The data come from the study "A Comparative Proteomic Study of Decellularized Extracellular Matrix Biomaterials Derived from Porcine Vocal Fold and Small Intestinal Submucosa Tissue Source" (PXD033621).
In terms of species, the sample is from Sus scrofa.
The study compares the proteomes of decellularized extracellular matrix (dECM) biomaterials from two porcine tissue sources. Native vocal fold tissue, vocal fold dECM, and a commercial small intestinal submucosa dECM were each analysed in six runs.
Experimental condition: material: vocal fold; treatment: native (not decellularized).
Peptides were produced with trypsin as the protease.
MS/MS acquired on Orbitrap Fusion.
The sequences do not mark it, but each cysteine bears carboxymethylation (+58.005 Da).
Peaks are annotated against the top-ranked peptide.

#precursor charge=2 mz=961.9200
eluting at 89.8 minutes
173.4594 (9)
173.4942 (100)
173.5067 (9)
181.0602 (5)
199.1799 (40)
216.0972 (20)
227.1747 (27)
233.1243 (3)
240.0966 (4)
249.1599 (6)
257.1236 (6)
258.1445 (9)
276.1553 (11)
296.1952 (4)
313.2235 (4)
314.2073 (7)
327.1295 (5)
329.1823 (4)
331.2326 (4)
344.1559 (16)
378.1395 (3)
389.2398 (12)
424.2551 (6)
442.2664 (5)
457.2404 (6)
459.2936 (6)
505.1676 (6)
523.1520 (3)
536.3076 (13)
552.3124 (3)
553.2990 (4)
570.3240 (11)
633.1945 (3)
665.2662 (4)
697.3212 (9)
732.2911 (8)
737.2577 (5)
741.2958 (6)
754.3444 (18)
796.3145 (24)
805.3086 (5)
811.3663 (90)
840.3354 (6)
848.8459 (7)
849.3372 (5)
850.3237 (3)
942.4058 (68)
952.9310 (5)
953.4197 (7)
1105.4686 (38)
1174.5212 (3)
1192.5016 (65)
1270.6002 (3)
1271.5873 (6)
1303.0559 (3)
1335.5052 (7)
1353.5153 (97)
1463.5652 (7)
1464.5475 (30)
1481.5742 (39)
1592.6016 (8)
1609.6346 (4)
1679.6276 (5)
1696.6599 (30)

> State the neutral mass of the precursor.
Take the m/z, subtract 1.00728, multiply what remains by 2, and you get 1921.825 Da.

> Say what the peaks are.
y2 +EK	276.1553
y3 +L	389.2398
y4 +F	536.3076
y5 +C	697.3212
y6 +G	754.3444
y7 +G	811.3663
y8 +M	942.4058
y9 +Y	1105.4686
y10 +S	1192.5016
y11 +C	1353.5153
y12 +Q	1481.5742
y12++	741.2958
y13 +Q	1609.6346
y14 +S	1696.6599
b2 +LL	227.1747
b3 +S	314.2073
b4 +Q	442.2664
b5 +Q	570.3240
y2-H2O	258.1445
y11-H2O	1335.5052
y12-H2O	1463.5652
y12-NH3	1464.5475
y12-H2O++	732.2911
y13-NH3	1592.6016
y13-H2O++	796.3145
y14-NH3	1679.6276
b3-H2O	296.1952
b4-H2O	424.2551
b5-H2O	552.3124
b5-NH3	553.2990
a2	199.1799
internal SQ	216.0972
internal QQ	257.1236
internal LSQ	329.1823
internal SQQ	344.1559
internal LSQQ	457.2404
internal SQQC	505.1676

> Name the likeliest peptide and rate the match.
LLSQQCSYMGGCFLEK
Assignment confidence: confident, 99%

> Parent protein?
Sarcalumenin (SRL, F1RK48), residues 746 to 761; it is shared, with other genes numbering 1.